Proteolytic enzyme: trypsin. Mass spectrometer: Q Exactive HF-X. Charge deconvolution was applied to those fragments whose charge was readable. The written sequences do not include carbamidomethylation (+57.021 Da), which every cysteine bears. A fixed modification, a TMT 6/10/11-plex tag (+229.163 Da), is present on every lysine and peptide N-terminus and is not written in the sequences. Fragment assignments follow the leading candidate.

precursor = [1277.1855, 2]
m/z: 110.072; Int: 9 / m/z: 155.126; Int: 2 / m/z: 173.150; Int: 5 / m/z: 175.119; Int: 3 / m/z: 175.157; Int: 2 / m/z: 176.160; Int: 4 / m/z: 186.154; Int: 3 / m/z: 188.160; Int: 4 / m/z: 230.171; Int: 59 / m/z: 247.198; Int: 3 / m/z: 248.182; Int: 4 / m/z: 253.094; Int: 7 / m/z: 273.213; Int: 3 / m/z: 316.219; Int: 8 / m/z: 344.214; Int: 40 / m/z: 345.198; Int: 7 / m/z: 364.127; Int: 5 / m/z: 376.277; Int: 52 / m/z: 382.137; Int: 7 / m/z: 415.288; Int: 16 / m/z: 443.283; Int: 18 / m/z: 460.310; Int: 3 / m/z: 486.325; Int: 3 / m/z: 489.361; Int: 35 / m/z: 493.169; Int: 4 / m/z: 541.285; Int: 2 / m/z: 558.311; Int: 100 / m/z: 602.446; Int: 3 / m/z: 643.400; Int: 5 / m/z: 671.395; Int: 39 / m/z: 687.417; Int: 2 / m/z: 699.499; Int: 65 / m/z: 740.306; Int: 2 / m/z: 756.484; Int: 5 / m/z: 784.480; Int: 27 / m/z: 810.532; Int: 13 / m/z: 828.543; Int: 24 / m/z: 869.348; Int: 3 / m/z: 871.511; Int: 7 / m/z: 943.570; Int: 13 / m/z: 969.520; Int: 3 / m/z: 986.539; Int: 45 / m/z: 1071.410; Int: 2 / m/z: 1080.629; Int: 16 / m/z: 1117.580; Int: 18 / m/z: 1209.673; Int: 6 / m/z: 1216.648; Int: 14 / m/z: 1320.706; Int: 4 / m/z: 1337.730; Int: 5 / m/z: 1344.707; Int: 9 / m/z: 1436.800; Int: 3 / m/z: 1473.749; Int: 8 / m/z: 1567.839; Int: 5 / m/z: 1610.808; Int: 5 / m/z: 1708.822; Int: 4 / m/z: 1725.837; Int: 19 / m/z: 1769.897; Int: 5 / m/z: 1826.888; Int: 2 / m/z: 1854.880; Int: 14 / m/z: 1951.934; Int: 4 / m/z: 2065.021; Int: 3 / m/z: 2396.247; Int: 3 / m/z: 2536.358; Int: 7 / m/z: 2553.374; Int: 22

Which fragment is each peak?
558.311,b3
699.499,y4
230.171,cleaved tag
376.277,y1
986.539,b7
344.214,b1
671.395,b4
489.361,y2
784.480,b5
828.543,y5
2553.374,prec
1725.837,b13
443.283,b2
1117.580,b8
1080.629,y7
415.288,a2
1216.648,b9
1854.880,b14
943.570,y6
810.532,y5-H2O
1344.707,b10
110.072,imm(H)
1473.749,b11
316.219,a1
382.137,int EHD
253.094,int HD
871.511,b6
1209.673,y8
1769.897,y13
1567.839,y11
756.484,a5
1337.730,y9
1610.808,b12
364.127,int EHD-H2O
643.400,a4
1951.934,b15
1320.706,y9-NH3
1708.822,b13-NH3
602.446,y3
2065.021,b16
1436.800,y10
969.520,b7-NH3
1826.888,a14
541.285,b3-NH3

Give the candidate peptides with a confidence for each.
NVDLLSDMVQEHDEPILK (99%)

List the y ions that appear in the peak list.
y1, y2, y3, y4, y5, y6, y7, y8, y9, y10, y11 and y13.

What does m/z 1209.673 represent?
At m/z 1209.673: y8, corresponding to the last 8 residues (EHDEPILK), charge 1+.

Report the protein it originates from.
Nucleosome assembly protein 1-like 1 (NAP1L1, P55209), residues 177 to 194.

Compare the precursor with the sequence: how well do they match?
The expected m/z is 1277.1854, making the error +0.1 ppm.